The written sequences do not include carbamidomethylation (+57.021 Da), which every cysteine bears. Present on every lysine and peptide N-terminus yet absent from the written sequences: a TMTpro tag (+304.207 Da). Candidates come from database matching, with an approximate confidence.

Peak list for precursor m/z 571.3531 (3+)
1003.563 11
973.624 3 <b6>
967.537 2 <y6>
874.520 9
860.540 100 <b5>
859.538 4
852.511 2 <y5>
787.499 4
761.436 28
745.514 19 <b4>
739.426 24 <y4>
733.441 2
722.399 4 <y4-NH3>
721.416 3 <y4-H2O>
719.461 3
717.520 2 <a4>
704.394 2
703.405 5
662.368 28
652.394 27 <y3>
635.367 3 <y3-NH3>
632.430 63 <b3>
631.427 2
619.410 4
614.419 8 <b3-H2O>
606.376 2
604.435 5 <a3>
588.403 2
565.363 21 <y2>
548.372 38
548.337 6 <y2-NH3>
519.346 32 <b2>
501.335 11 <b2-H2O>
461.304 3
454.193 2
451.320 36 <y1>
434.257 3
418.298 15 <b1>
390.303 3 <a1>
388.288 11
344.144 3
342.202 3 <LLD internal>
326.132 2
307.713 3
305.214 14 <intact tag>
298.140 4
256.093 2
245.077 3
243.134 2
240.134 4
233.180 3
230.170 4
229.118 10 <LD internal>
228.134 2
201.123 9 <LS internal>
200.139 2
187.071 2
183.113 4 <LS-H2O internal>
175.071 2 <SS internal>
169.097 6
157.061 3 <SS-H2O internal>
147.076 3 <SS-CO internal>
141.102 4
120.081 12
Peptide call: LTLLDLSSNK, probability 99%
Modified residues: only the fixed ones
Elemental formula: C64[13C]14H136N14[15N]4O23
Theoretical neutral mass: 1711.0377 Da
Precursor mass error: -0.1 ppm
Backbone bonds with an ion: 9 of 9
From protein: Amphoterin-induced protein 1 (Amigo1, Q80ZD7)
Location: 187-196
Species: Rattus norvegicus
Order taken from the database: none

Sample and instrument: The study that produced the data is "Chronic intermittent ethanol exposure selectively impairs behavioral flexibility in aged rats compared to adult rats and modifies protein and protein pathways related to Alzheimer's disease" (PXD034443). Sample organism: Rattus norvegicus. The protease here was trypsin. The measurements were made on Q Exactive HF.